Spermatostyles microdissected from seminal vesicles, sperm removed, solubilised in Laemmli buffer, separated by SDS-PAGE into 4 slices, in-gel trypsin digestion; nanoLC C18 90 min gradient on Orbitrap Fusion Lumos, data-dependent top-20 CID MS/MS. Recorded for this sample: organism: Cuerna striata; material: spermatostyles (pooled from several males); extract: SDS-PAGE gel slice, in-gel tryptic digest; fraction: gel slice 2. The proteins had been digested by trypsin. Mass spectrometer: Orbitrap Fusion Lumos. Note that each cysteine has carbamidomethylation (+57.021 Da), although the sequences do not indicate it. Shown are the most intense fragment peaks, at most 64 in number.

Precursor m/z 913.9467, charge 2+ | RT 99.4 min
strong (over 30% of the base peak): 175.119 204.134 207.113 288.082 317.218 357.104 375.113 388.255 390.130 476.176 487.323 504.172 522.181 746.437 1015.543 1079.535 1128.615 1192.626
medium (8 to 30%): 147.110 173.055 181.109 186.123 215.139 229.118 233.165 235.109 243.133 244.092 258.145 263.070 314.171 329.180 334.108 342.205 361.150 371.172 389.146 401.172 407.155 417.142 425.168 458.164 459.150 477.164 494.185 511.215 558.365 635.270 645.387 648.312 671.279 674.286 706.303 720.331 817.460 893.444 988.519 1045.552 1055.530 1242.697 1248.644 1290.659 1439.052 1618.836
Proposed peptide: DGDSFILDM[+15.9949]ATSAVALGK, 99%
Molecular formula: C78H127N19O29S
Monoisotopic mass: 1825.8768 Da
Error: +1.1 ppm
Intensity explained: 46%
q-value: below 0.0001
Protein: Malate dehydrogenase (g.23221, A0A1B6G8U9)
Residues whose order the peaks leave open: D1-G2, D8-A10, G17-K18
Annotation: y2 +GK (204.134) | y3 +L (317.218) | y4 +A (388.255) | y5 +V (487.323) | y6 +A (558.365) | y7 +S (645.387) | y8 +T (746.437) | y11 +DM[+15.9949]A (1079.535) | y12 +L (1192.626) | b2 +DG (173.055) | b3 +D (288.082) | b4 +S (375.113) | b5 +F (522.181) | b6 +I (635.270) | y2-H2O (186.123) | y11-CH4SO (1015.543) | b4-H2O (357.104) | b5-H2O (504.172) | a5 (494.185) | int. SAV (258.145) | int. SAVA (329.180) | int. DM[+15.9949]A (334.108) | int. GDSF (407.155)